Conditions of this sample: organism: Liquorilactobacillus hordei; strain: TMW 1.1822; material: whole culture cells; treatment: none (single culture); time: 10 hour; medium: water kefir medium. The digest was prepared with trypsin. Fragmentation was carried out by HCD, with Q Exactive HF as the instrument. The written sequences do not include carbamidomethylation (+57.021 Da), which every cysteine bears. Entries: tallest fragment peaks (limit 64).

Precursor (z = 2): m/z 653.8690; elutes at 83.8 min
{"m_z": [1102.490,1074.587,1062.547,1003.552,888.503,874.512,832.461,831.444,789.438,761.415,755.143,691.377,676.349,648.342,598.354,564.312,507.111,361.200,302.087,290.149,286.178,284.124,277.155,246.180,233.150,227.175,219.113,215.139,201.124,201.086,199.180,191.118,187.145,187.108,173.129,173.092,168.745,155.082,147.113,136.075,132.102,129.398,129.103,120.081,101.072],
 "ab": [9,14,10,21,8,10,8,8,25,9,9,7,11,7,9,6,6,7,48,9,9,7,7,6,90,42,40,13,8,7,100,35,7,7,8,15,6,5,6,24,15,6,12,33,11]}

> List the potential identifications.
LLQDKYIEATL
Confidence: almost certain

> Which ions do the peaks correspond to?
mz,ion
132.102,y1
233.150,y2
227.175,b2
598.354,b5
761.415,b6
874.512,b7
1003.552,b8
1074.587,b9
215.139,y2-H2O
286.178,y3-H2O
691.377,y6-H2O
1062.547,y9-H2O
199.180,a2
155.082,int AT-H2O
173.092,int AT
201.086,int EA
277.155,int YI
101.072,Imm-Q
136.075,Imm-Y

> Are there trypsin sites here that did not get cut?
1 left uncut: after K5.